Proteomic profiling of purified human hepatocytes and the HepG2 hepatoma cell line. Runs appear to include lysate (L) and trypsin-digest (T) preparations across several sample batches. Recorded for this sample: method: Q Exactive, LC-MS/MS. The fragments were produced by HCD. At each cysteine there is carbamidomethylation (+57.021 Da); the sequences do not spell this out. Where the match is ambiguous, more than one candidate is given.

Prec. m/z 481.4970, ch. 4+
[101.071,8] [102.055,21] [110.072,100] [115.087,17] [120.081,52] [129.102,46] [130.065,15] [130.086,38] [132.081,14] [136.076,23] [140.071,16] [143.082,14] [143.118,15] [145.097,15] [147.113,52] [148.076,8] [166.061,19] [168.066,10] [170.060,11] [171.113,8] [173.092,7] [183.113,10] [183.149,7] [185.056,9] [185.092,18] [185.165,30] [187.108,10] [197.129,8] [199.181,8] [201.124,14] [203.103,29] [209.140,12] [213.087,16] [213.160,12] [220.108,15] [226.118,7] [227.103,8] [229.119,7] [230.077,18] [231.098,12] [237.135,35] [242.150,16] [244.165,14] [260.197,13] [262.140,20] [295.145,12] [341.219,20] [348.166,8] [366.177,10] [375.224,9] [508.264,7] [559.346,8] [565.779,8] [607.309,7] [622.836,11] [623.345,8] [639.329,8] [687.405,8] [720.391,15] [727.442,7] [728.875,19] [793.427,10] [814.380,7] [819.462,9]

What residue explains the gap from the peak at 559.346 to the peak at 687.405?
The gap comes to 128.059. The residue that fits is glutamine (Q), residue mass 128.059.

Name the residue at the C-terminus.
Lysine, i.e. K.

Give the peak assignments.
147.113: y1 +K
262.140: y2 +D
375.224: y3 +L
559.346: y5 +AL
687.405: y6 +Q
622.836: y11(2+)
728.875: y13(2+) +PD
231.098: b2 +TE
129.102: y1-18
130.086: y1-17
213.087: b2-18
203.103: a2
348.166: int(EVH-18)
366.177: int(EVH)
101.071: imm(Q)
102.055: imm(E)
110.072: imm(H)
136.076: imm(Y)

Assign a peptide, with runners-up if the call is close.
TEVHPDYGSHIQALLDK
Assignment confidence: 99%
Other possibilities: none close

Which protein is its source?
Catalase (CAT, P04040), residues 483 to 499.

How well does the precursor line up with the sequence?
m/z (calc) = 481.4956; error = +2.9 ppm.

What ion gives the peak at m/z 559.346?
m/z 559.346 is due to y5, that is, the last 5 residues (ALLDK), charge 1+.

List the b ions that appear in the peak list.
b2.